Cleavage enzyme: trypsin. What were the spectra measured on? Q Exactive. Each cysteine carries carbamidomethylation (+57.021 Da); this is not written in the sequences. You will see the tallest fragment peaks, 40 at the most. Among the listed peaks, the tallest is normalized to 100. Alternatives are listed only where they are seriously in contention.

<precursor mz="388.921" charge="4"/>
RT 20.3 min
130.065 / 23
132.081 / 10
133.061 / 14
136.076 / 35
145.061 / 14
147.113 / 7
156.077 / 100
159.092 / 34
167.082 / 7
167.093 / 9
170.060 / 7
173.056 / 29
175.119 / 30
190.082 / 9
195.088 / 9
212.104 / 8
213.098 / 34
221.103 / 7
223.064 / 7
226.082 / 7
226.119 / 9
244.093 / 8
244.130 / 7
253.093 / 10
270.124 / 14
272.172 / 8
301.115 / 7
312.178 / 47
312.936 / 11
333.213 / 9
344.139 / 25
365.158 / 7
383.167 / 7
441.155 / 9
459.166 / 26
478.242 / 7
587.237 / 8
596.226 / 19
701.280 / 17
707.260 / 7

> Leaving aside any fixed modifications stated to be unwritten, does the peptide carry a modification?
No.

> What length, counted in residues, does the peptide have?
Its length is 13 residues.

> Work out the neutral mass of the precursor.
The neutral mass is 1551.655 Da, from (m/z − 1.00728) × 4.

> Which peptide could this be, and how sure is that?
  VGDQWDKQHDMGH - almost certain, 99%

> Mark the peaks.
int. GD-CO (145.061), y1 (156.077), W immonium (159.092), int. GD (173.056), y2-H2O (195.088), y2 (213.098), int. DQ (244.093), a3 (244.130), int. HD (253.093), int. GDQ (301.115), y3 (344.139), y4-H2O (441.155), y4 (459.166), y5 (596.226), y6-NH3 (707.260)

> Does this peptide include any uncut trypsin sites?
1 found, after K7.

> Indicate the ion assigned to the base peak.
m/z 156.077 represents y1, namely the last residue (H), charge 1+.

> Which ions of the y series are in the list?
y1, y2, y3, y4 and y5.

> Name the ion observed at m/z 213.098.
m/z 213.098 is labelled y2, which refers to the last 2 residues (GH), charge 1+.